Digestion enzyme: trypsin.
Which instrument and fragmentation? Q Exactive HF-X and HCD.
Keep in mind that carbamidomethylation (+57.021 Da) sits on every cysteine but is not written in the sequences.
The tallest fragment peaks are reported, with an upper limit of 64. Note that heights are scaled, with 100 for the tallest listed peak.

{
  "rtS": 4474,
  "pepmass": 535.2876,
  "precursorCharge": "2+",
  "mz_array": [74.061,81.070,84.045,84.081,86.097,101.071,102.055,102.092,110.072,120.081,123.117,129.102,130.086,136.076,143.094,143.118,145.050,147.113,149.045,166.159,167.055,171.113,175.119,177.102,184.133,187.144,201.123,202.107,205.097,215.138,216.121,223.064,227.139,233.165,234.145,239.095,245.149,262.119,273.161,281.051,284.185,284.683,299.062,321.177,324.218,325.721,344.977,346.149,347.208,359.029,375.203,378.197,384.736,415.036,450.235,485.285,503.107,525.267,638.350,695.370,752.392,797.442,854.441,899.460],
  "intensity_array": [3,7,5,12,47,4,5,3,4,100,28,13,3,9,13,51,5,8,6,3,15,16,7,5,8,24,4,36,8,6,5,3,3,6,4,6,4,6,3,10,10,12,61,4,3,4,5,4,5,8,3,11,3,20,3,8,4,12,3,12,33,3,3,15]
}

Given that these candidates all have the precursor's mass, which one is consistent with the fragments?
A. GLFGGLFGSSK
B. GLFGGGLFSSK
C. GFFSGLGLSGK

Answer: A
b and y ion matches: 12 for A, 10 for B and 2 for C.

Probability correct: 99%
What each peak is:
m/z 84.08: immonium K-NH3
m/z 86.10: immonium L/I
m/z 120.08: immonium F
m/z 129.10: y1-H2O
m/z 130.09: y1-NH3
m/z 143.12: a2
m/z 147.11: y1
m/z 171.11: b2
m/z 177.10: internal FG-CO
m/z 205.10: internal FG
m/z 234.15: y2
m/z 262.12: internal FGG
m/z 321.18: y3
m/z 347.21: a4
m/z 375.20: b4
m/z 378.20: y4
m/z 450.24: y9^2
m/z 525.27: y5
m/z 638.35: y6
m/z 695.37: y7
m/z 752.39: y8
m/z 899.46: y9